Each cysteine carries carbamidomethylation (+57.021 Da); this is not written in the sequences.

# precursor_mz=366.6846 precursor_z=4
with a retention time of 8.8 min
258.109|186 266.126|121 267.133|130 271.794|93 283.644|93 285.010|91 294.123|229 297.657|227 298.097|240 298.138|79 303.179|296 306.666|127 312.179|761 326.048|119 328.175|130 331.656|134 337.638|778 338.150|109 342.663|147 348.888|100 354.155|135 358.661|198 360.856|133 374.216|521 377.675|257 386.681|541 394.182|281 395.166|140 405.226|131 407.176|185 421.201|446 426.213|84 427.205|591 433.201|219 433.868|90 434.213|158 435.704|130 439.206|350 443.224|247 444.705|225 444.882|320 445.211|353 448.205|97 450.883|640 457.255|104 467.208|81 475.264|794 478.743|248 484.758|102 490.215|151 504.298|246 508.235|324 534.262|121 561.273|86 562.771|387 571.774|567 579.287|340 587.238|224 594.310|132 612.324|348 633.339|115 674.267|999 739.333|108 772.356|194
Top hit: LAHGEALCHTAAGR
Confidence: 0.99
Precursor error: -0.4 ppm
Matched intensity: 45%
From protein: Uncharacterized protein (MXAN_2087, Q1DAK7)
Position in protein: 96-109
Measured neutral mass: 1462.709 Da
Residues the ladder does not order: G4-E5, A12-R14
Peak identities: y3 = 303.18, y4 = 374.22, y5 = 475.26, y6 = 612.32, y6^2+ = 306.67, y7 = 772.36, y7^2+ = 386.68, y8^2+ = 443.22, y9^2+ = 478.74, y11^2+ = 571.77, y12^3+ = 427.21, y13^3+ = 450.88, b6 = 579.29, y5-H2O = 457.26, y6-H2O = 594.31, y6-H2O^2+ = 297.66, y7-H2O^2+ = 377.68, y10-H2O^2+ = 534.26, y11-H2O^2+ = 562.77, internal GEA = 258.11, internal AHG = 266.13, internal CH = 298.10, internal AHGE = 395.17

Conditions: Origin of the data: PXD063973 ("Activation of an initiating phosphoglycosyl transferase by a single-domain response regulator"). The material is from Myxococcus xanthus DK 1622. Sample conditions: strain: DK1622 background; material: cells. Digested with trypsin. MS instrument: Orbitrap Exploris 480 | fragmentation: HCD.